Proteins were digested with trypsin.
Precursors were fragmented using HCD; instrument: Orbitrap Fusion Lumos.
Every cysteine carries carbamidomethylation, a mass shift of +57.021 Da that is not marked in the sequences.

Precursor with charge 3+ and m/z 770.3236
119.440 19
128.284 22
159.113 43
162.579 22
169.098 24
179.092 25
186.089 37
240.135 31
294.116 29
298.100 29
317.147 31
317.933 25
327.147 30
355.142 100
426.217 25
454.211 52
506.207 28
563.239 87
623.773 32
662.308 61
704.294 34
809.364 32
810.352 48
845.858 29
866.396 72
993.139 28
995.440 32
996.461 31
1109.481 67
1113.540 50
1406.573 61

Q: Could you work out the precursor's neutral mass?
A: 2307.949 Da [(m/z − 1.00728) × 3].

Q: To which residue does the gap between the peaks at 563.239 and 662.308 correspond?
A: That is a gap of 99.069, so it matches valine (V) (residue mass 99.068).

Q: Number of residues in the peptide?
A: Its length is 21 residues.

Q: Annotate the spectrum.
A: {"159.113": "a2", "169.098": "b2-18", "186.089": "int(AN)", "240.135": "b3-18", "506.207": "y4", "563.239": "y5", "623.773": "y11^2+", "662.308": "y6", "809.364": "y7", "810.352": "y14^2+", "845.858": "y15^2+", "866.396": "y8", "995.440": "y9", "1109.481": "y10", "1406.573": "y12"}

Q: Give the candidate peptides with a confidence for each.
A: VSASNCANVCHNEGFVGGNCR [0.99]

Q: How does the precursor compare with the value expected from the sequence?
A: The theoretical value, m/z 770.3250, yields a relative error of -1.8 ppm.

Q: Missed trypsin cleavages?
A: Zero missed sites.

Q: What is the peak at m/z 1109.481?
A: The annotation at m/z 1109.481 is y10, which stands for the last 10 residues (NEGFVGGNCR), charge 1+.